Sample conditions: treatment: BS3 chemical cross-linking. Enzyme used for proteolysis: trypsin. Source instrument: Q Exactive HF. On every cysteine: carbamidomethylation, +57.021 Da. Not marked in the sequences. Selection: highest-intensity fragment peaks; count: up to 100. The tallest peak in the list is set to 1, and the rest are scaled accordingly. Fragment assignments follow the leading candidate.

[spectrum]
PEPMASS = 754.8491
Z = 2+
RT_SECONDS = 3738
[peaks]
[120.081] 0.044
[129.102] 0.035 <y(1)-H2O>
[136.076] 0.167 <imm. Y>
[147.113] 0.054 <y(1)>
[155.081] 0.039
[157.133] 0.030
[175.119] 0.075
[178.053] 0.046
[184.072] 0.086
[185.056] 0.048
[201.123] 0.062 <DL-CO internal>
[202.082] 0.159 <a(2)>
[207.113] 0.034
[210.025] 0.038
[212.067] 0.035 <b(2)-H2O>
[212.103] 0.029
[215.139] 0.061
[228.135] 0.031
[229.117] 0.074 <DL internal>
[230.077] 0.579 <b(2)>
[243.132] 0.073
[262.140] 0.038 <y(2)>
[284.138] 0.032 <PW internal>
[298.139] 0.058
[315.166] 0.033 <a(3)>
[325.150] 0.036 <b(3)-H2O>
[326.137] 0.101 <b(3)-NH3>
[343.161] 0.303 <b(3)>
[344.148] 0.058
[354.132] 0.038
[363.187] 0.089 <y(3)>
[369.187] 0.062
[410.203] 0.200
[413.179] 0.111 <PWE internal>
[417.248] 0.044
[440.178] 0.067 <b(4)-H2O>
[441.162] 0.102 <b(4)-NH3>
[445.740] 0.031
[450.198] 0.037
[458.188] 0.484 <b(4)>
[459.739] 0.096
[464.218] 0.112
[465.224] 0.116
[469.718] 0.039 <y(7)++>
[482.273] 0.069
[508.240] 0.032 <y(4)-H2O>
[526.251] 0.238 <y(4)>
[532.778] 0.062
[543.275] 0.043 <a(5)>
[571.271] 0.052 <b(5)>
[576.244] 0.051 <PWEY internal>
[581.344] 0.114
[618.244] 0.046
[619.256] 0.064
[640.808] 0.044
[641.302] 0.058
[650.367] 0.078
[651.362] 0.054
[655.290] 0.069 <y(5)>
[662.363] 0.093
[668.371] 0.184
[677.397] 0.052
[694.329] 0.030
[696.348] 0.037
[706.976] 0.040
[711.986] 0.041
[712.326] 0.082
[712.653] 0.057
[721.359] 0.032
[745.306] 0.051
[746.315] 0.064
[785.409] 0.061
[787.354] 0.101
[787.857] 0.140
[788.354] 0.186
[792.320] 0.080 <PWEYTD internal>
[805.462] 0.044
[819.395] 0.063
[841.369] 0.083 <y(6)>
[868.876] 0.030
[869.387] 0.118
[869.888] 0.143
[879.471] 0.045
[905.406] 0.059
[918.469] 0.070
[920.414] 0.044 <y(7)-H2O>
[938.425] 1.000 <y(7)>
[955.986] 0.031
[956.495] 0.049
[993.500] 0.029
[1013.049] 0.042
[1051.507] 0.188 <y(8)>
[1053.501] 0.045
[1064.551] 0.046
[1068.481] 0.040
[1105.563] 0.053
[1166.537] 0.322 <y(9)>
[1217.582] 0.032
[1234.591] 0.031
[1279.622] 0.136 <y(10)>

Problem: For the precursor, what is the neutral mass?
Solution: 1507.684 Da [(m/z − 1.00728) × 2].

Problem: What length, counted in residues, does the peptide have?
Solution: Length: 12 residues.

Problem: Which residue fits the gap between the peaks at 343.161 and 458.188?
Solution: Spacing 115.027 -> aspartate (D), residue mass 115.027.

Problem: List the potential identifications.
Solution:
1. NDLDLPWEYTDK (very strong)

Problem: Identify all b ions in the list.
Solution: b2, b3, b4 and b5.